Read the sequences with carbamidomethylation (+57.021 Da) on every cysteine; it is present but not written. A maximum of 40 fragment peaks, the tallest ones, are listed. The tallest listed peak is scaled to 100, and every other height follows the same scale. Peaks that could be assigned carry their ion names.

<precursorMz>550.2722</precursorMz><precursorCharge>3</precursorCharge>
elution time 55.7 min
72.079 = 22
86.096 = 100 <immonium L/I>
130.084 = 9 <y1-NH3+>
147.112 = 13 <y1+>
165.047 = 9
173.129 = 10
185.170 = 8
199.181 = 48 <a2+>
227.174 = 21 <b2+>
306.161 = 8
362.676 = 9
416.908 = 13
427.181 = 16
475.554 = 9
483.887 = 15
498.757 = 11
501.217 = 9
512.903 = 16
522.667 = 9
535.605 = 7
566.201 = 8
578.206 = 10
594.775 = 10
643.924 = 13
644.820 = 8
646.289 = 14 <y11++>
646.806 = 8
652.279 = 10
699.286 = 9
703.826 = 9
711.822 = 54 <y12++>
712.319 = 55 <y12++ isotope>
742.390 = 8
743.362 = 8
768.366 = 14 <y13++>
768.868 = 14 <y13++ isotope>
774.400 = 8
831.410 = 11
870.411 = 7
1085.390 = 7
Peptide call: LLMNSFNTHDDTLK (0.70)
Measured neutral mass: 1647.795 Da

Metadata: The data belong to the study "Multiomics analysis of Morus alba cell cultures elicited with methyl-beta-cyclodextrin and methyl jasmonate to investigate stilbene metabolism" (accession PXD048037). Taxon: Morus alba. Experimental condition: material: suspension culture cells; extract: total protein, phenol extraction, tryptic digest. Digestion was done with trypsin. The measurements used 6550 iFunnel Q-TOF LC/MS as the mass spectrometer and CID for fragmentation.